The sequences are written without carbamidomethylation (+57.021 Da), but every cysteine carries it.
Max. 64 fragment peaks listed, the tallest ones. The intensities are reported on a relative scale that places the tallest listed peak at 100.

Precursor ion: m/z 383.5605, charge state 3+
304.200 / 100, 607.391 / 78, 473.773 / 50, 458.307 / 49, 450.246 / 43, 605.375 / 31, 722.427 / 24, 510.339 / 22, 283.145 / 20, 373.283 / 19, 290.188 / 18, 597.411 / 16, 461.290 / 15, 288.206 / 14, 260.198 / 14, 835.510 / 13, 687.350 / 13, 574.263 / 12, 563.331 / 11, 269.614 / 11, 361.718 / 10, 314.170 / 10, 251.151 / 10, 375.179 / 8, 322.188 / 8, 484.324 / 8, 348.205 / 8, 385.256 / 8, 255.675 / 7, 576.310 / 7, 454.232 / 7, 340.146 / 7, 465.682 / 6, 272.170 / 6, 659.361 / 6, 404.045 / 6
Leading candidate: ALELDPHLLK
Conf.: 0.99
Formula: C53H89N13O15; Calculated monoisotopic mass: 1147.6601 Da; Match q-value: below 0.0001; Protein match: MJ0042 family finger-like domain/tetratricopeptide repeat protein (MXAN_1942, Q1DAZ3); Taxon: Myxococcus xanthus; Measured neutral mass: 1147.660 Da; Residues the ladder does not order: A1-L2, L9-K10
Peak assignments:
ion	m/z
HL internal	251.15
y4^2	255.68
y2	260.20
y5^2	304.20
b3	314.17
y8^3	322.19
PHL internal	348.21
y6^2	361.72
y3	373.28
PHLL internal	461.29
y8-H2O^2	473.77
y4	510.34
y5	607.39
y6	722.43
y7	835.51

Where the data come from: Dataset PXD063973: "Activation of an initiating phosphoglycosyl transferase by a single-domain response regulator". Species sampled: Myxococcus xanthus DK 1622. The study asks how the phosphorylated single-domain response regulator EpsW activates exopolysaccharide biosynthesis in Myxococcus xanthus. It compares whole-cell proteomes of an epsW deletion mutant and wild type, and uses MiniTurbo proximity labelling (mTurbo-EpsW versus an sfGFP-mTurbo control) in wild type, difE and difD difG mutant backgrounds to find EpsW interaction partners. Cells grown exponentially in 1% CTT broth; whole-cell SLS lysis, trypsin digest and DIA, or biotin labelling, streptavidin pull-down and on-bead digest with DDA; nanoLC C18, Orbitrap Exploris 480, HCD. The sample: strain: DK1622 background; material: cells. Peptides were produced with trypsin as the protease. The mass spectrometer used was Orbitrap Exploris 480, with HCD as the fragmentation method.